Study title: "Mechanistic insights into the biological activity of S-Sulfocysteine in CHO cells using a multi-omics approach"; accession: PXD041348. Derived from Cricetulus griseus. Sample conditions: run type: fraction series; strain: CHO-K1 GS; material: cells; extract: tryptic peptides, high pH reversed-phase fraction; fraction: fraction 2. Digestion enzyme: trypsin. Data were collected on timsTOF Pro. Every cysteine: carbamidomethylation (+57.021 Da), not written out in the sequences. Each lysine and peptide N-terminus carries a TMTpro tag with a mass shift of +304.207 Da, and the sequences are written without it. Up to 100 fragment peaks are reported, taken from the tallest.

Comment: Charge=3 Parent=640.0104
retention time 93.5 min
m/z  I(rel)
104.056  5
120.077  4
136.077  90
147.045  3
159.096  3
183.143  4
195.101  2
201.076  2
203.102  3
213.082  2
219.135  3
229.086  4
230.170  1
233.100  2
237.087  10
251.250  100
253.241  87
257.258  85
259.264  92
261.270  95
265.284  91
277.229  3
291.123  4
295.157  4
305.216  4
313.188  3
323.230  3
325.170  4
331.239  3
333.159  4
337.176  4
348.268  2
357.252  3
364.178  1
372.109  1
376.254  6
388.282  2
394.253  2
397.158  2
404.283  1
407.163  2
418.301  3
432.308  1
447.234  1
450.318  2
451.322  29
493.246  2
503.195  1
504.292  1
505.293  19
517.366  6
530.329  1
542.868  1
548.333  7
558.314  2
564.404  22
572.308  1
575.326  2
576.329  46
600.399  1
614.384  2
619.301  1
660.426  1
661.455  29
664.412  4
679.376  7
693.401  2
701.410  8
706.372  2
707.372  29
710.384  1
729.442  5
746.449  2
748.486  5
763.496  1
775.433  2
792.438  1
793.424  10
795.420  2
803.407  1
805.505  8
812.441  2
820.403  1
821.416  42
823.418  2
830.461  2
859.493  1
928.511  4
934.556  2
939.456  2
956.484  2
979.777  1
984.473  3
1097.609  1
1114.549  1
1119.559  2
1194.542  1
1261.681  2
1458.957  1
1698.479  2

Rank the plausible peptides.
* AEAMNYEGSPIK 99%

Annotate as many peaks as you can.
136.077 (Imm-Y), 305.216 (tag ion), 376.254 (b1), 394.253 (y5-H2O 2+), 451.322 (y1), 505.293 (b2), 548.333 (a3), 558.314 (b3-H2O), 564.404 (y2), 576.329 (b3), 661.455 (y3), 679.376 (a4), 707.372 (b4), 748.486 (y4), 803.407 (b5-H2O), 805.505 (y5), 821.416 (b5), 934.556 (y6), 956.484 (a6), 984.473 (b6), 1097.609 (y7)

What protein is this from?
Nucleophosmin (LOC100761791, A0A8C2LDB4), residues 62 to 73; number of other genes with the same peptide: 5.

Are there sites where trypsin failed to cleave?
No, none.

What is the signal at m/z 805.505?
The ion y5 accounts for m/z 805.505: the last 5 residues (GSPIK), charge 1+.